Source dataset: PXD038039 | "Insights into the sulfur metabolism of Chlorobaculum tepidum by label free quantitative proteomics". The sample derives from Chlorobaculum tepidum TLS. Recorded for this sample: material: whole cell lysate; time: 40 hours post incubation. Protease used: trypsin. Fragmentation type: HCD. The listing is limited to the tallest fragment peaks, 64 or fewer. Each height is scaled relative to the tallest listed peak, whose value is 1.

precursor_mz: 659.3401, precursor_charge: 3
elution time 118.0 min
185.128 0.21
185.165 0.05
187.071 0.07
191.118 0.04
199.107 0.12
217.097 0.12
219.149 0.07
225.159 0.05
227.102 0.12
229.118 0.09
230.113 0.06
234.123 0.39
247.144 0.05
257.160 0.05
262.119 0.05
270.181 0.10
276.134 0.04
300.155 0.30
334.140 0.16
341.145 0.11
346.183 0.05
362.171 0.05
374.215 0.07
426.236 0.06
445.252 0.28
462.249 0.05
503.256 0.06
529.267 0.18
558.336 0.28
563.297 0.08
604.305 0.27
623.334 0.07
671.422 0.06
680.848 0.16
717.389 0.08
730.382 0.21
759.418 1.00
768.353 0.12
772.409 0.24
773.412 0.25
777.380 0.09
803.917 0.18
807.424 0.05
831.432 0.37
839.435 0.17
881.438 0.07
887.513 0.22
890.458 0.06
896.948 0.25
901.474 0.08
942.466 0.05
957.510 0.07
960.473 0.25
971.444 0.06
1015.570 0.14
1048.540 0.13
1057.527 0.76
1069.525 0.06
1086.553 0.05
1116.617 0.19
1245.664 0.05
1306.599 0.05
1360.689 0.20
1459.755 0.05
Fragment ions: y3 at 346.183 | y4 at 445.252 | y5 at 558.336 | y6 at 671.422 | b7 at 777.380 | b8 at 890.458 | y9 at 957.510 | y10-17 at 1069.525 | y10 at 1086.553
Hits: {"KFN(deam)GEVTIEGDNLIVNGR": 0.80}